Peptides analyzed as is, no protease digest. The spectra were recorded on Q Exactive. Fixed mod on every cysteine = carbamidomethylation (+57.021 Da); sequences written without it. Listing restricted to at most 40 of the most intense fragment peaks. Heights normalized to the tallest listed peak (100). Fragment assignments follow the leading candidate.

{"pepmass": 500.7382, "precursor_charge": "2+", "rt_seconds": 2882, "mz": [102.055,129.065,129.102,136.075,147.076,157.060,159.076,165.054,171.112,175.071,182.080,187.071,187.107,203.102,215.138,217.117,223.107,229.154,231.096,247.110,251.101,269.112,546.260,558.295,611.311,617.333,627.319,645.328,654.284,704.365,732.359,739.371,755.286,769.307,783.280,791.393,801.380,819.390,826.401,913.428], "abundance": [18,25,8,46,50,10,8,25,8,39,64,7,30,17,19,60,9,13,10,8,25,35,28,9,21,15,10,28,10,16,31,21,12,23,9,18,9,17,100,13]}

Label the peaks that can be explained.
826.40 y7+, 182.08 y1+, 147.08 a2+, 136.08 imm Y, 175.07 b2+, 269.11 y2+, 732.36 b7+, 187.11 internal VS, 546.26 b5+, 645.33 b6+, 251.10 y2-H2O+, 739.37 y6+, 611.31 y5+, 791.39 a8+, 819.39 b8+, 704.37 a7+, 617.33 a6+, 913.43 y8+, 157.06 b2-H2O+, 627.32 b6-H2O+, 801.38 b8-H2O+

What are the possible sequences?
SSSQRVSSY (99%)

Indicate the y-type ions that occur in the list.
y1, y2, y5, y6, y7 and y8.